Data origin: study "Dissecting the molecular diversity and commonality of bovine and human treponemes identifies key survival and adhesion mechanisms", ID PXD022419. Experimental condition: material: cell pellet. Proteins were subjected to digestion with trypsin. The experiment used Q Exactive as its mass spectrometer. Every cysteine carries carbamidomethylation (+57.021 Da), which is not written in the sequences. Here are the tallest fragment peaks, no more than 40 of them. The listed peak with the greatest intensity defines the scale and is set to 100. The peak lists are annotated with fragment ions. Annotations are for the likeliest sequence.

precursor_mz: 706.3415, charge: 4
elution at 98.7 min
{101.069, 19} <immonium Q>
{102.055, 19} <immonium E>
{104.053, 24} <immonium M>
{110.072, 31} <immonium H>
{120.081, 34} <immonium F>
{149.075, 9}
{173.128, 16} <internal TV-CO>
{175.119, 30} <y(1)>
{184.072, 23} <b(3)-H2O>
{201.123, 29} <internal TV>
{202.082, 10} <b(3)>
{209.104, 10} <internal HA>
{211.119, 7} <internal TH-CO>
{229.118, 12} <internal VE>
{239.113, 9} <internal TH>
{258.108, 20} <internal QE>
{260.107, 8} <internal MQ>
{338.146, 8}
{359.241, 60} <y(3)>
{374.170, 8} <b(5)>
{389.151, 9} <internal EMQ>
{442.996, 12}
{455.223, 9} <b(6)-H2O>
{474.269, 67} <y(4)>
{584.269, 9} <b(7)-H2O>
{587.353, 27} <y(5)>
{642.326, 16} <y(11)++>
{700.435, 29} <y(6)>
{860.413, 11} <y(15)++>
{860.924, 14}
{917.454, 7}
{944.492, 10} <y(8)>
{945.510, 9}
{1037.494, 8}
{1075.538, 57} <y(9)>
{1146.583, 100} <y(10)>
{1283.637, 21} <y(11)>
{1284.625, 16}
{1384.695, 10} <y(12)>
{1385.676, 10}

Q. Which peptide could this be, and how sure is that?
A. GGSATVEMQELSTFTHAMEDLLDALR
ID confidence: highly likely, 85%
Other possibilities: GGSATVEMTELSQFTHAMEDLLDAIR, less likely, 15%
Another sequence also explains some of the peaks.

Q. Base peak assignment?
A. m/z 1146.583: y(10), the last 10 residues (AMEDLLDALR), charge 1+.

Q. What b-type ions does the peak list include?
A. b3 and b5.